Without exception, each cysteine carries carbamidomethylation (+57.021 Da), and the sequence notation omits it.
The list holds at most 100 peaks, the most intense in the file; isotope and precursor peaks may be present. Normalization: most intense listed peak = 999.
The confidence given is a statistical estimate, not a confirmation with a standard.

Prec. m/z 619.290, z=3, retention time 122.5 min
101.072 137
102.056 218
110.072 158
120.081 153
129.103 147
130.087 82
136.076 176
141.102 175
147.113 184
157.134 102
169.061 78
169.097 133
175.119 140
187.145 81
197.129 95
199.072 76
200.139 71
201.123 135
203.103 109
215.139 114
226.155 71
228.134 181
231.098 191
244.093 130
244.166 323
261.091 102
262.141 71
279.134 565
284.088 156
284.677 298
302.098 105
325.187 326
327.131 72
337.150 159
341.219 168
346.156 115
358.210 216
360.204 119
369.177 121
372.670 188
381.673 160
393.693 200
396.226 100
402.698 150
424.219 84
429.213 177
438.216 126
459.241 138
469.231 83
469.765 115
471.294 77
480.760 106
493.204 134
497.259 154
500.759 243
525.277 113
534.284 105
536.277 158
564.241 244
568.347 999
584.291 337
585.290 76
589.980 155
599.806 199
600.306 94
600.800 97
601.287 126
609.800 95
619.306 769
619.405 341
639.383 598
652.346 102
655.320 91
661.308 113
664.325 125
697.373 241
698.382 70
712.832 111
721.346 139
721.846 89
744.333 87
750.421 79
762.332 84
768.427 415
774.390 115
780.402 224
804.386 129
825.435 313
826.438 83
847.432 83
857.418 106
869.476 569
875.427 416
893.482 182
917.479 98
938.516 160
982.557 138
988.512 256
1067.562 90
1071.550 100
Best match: EGDLNEMEIQLSHANR
Probability: 99%
Mods: none; Elemental formula: C75H122N24O29S; Share of listed intensity explained: 22%; Bonds covered: 12 of 15; Observed mass: 1854.848 Da; Stretches of unproven order: E1-D3, A14-N15
Labelled peaks:
immonium Q	101.072
a1	102.056
immonium H	110.072
b2-H2O	169.061
y1	175.119
b3-H2O	284.088
b3	302.098
y3	360.204
y8++	469.765
y4	497.259
y9-H2O++	525.277
y9++	534.284
y5	584.291
y5 iso1	585.290
y10++	599.806
y10++ iso1	600.306
y11-H2O++	655.320
y11++	664.325
y6	697.373
y6 iso1	698.382
y12-NH3++	712.832
y12++	721.346
y12++ iso1	721.846
y7	825.435
y7 iso1	826.438
y8	938.516
y9	1067.562

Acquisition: Sampled organism(s): Homo sapiens. The sample: run type: pooled QC; method: Q Exactive HF-X, label-free data-dependent acquisition, unfractionated. The peptides result from digestion with trypsin. For these spectra the fragmentation method was HCD.